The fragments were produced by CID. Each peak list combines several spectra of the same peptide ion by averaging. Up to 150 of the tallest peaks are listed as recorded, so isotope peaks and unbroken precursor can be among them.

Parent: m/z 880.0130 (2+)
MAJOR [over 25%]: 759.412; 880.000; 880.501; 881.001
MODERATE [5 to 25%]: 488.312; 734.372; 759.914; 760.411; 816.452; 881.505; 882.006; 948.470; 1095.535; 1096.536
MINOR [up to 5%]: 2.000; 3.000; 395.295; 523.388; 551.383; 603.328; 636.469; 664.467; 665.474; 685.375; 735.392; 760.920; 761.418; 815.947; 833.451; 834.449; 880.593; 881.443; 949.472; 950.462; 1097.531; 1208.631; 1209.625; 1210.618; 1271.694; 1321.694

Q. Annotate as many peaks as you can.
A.
488.31,y4
603.33,y5
734.37,y6
833.45,y7
948.47,y8
1095.54,y9
1208.63,y10
1321.69,y11
759.41,y13++
815.95,y14++
551.38,b5
664.47,b6
1271.69,b11
523.39,a5
636.47,a6
880.00,precursor++
685.38,int PVLLFD
665.47,b6 iso1
759.91,y13++ iso1
760.41,y13++ iso2
760.92,y13++ iso3
834.45,y7 iso1
880.50,precursor++ iso1
881.00,precursor++ iso2
881.51,precursor++ iso3
949.47,y8 iso1
950.46,y8 iso2
1096.54,y9 iso1
1097.53,y9 iso2
1209.63,y10 iso1
1210.62,y10 iso2

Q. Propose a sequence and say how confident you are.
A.
- KLPVLLFDVMDTLVR | very high, 99%

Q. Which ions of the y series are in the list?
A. y4, y5, y6, y7, y8, y9, y10, y11, y13 and y14.